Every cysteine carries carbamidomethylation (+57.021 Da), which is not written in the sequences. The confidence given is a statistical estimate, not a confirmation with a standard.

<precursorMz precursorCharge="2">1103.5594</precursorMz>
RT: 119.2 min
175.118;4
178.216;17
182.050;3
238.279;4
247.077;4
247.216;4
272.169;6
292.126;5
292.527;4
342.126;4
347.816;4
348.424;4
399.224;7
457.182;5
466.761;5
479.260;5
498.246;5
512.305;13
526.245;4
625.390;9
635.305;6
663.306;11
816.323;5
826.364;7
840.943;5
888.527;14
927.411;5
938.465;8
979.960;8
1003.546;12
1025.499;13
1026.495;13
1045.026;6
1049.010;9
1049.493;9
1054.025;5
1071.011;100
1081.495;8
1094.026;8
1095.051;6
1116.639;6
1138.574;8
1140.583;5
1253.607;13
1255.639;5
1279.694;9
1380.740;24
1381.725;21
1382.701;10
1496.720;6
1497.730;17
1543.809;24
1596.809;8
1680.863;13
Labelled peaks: 342.126 -> int. PDE, 526.245 -> b5, 663.306 -> b6, 826.364 -> b7, 840.943 -> y14++, 888.527 -> y8, 927.411 -> b8, 979.960 -> b17-NH3++, 1003.546 -> y9, 1045.026 -> b18++, 1095.051 -> precursor-NH3++, 1116.639 -> y10, 1279.694 -> y11, 1380.740 -> y12, 1543.809 -> y13, 1680.863 -> y14
Top candidate: APDELHYTYLDTFGRPVIV [90%]
Modified residues: none | Calculated mass: 2205.1106 Da | Mass error: -2.9 ppm | Explained intensity: 29% | Bond coverage: 8 of 18 | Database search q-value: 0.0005 | From protein: Dolichyl-diphosphooligosaccharide--protein glycosyltransferase subunit 1 (RPN1, P04843) | Observed mass: 2205.104 Da | Order not fixed by the main ion series: A1-L5, T12-I18

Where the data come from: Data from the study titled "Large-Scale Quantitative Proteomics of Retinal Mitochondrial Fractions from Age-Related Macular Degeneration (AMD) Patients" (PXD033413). The sample originates from Homo sapiens. Conditions of this sample: material: retinal pigment epithelium, organelle-enriched fraction; clinical group: no AMD (Minnesota Grading System stage 1). Digest: trypsin. Measurements were performed with Orbitrap Fusion Lumos as the instrument.